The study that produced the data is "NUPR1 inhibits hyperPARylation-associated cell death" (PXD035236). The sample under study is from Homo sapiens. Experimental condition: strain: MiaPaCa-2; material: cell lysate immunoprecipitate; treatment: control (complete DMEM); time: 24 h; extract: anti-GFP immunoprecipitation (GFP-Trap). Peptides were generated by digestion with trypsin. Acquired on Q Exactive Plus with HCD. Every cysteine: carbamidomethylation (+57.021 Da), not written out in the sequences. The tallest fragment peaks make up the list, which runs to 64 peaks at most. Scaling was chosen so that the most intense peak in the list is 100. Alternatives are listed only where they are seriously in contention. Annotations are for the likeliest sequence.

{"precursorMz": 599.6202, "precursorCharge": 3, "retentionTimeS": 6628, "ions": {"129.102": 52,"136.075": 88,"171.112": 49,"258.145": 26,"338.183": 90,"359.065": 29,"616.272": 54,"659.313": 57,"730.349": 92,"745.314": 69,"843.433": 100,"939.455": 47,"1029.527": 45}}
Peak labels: Y immonium at 136.075, int(GL) at 171.112, int(SGL) at 258.145, y2+ at 338.183, y4+ at 616.272, b13++ at 730.349, y5+ at 745.314, b9+ at 939.455
Best match: KLFGEGYSGLEYDYR
ID confidence: high, 90%
Molecular formula: C83H117N19O26 | Monoisotopic mass: 1795.8417 Da | Mass error: -1.6 ppm | Organism: Homo sapiens